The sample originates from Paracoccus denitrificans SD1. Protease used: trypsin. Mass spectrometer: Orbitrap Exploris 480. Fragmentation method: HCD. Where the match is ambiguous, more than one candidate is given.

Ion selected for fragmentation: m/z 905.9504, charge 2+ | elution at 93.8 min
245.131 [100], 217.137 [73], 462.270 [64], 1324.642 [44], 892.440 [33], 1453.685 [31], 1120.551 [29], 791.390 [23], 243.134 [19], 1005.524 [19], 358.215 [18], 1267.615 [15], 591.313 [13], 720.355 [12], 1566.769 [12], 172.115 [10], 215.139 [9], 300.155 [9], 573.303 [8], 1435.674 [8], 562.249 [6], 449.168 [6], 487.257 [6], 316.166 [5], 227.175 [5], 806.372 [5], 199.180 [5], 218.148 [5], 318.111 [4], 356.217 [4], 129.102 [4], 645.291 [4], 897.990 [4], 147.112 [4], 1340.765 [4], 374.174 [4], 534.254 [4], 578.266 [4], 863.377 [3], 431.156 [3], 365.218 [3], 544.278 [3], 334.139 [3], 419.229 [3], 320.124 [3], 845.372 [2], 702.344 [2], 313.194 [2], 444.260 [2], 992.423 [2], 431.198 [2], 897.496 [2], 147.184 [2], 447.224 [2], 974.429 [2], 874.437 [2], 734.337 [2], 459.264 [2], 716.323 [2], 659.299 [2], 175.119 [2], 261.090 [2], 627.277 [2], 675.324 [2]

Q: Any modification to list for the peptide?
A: No, nothing to report.

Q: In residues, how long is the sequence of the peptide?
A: Peptide length = 16 residues.

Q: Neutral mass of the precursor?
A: The calculation (m/z − 1.00728) × 2 returns 1809.886 Da.

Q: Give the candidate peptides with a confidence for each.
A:
* MLIEGFDLTAEEPFAK: 99%

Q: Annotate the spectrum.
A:
| m/z | ion |
|---|---|
| 129.102 | y(1)-H2O |
| 147.112 | y(1) |
| 199.180 | internal LI-CO |
| 215.139 | internal LT |
| 217.137 | a(2) |
| 218.148 | y(2) |
| 227.175 | internal LI |
| 243.134 | internal IE |
| 245.131 | b(2) |
| 300.155 | internal IEG |
| 316.166 | internal PFA |
| 320.124 | internal GFD |
| 334.139 | internal EGF |
| 356.217 | internal LIE |
| 358.215 | b(3) |
| 365.218 | y(3) |
| 374.174 | internal EPF |
| 444.260 | y(4)-H2O |
| 447.224 | internal IEGF |
| 449.168 | internal EGFD |
| 459.264 | a(4) |
| 462.270 | y(4) |
| 487.257 | b(4) |
| 544.278 | b(5) |
| 573.303 | y(5)-H2O |
| 591.313 | y(5) |
| 702.344 | y(6)-H2O |
| 720.355 | y(6) |
| 791.390 | y(7) |
| 806.372 | b(7) |
| 874.437 | y(8)-H2O |
| 892.440 | y(8) |
| 1005.524 | y(9) |
| 1120.551 | y(10) |
| 1267.615 | y(11) |
| 1324.642 | y(12) |
| 1435.674 | y(13)-H2O |
| 1453.685 | y(13) |
| 1566.769 | y(14) |

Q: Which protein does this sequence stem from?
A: DUF2125 domain-containing protein (Pden_4521, A1BAP1), residues 364 to 379.